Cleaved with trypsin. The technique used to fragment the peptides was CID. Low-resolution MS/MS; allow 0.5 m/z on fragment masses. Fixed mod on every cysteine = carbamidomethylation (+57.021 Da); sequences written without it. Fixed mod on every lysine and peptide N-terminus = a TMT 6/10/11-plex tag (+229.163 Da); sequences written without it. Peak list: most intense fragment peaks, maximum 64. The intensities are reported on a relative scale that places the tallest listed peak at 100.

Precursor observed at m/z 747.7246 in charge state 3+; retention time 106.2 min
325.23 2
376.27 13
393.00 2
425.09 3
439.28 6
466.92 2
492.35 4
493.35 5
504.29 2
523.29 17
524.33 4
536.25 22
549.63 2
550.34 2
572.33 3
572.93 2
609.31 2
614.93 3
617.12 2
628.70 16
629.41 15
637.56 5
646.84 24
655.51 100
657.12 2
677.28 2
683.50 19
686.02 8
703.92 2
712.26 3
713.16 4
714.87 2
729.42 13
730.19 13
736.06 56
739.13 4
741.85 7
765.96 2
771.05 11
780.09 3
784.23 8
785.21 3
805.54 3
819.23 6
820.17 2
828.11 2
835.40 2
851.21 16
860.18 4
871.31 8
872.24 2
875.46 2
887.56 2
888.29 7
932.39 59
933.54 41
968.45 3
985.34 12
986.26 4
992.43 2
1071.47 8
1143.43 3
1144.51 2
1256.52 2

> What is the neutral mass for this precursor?
2240.152 Da. Working: subtract the proton mass 1.00728 from the m/z, then multiply by 3.

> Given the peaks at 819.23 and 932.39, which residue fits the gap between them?
A difference of 113.16 is observed; it matches leucine or isoleucine (L/I), residue mass 113.08.

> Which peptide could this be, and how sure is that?
* YVPDDIPNINSTCFK (near certain, 99%)

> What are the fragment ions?
376.27 is y1, 492.35 is b2, 523.29 is y2, 524.33 is y2 isotope, 628.70 is b9++, 646.84 is y9-NH3++ or y9-H2O++, 655.51 is y9++, 683.50 is y3, 686.02 is b10++, 729.42 is b11++, 771.05 is b12-H2O++, 784.23 is y4, 785.21 is y4 isotope, 819.23 is b5, 820.17 is b5 isotope, 851.21 is b13-H2O++ or b13-NH3++, 871.31 is y5, 872.24 is y5 isotope, 932.39 is b6, 968.45 is y6-NH3, 985.34 is y6, 986.26 is y6 isotope, 1143.43 is b8, 1144.51 is b8 isotope, 1256.52 is b9

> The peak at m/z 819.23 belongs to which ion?
Assignment for m/z 819.23: b5, i.e. the first 5 residues (YVPDD), charge 1+.

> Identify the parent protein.
Afadin (Afdn, Q9QZQ1), residues 858 to 872.

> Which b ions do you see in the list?
b2, b5, b6, b8, b9, b10 and b11.

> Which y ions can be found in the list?
y1, y2, y3, y4, y5, y6 and y9.